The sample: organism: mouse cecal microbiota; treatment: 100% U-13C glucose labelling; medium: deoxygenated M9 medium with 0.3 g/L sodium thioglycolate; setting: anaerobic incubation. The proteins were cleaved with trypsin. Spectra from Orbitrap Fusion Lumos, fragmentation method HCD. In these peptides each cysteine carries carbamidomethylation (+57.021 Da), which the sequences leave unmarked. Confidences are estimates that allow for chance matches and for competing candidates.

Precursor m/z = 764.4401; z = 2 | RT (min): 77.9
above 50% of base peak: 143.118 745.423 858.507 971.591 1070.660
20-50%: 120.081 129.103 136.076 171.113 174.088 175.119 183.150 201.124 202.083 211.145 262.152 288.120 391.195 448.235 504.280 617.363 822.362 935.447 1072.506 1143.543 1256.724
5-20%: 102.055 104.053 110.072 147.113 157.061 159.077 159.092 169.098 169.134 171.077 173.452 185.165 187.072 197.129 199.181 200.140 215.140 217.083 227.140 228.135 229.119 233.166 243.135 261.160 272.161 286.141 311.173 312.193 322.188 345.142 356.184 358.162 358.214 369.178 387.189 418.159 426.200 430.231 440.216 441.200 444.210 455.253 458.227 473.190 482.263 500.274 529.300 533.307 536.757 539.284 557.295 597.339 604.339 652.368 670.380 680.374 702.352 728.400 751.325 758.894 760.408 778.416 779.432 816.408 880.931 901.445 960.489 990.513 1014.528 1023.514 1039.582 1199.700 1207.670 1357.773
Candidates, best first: {"GITGEVLLQLLESR": "99%"}
PTMs: none
Formula: C67H118N18O22
Precursor mass error: -0.8 ppm
Cleavages seen: 12 of 13
Fragment assignments: 102.055: Imm-E, 143.118: a2, 159.077: internal TG, 171.113: b2, 175.119: y1, 187.072: internal GE, 197.129: internal IT-18, 201.124: internal EV-28, 215.140: internal IT, 217.083: internal ES, 229.119: internal EV, 243.135: internal LE, 262.152: y2, 272.161: b3, 286.141: internal GEV, 288.120: internal TGE, 311.173: b4-18, 387.189: internal TGEV, 391.195: y3, 430.231: a5, 440.216: b5-18, 458.227: b5, 504.280: y4, 529.300: a6, 539.284: b6-18, 557.295: b6, 617.363: y5, 652.368: b7-18, 670.380: b7, 728.400: y6-17, 745.423: y6, 858.507: y7, 971.591: y8, 1070.660: y9, 1199.700: y10, 1256.724: y11, 1357.773: y12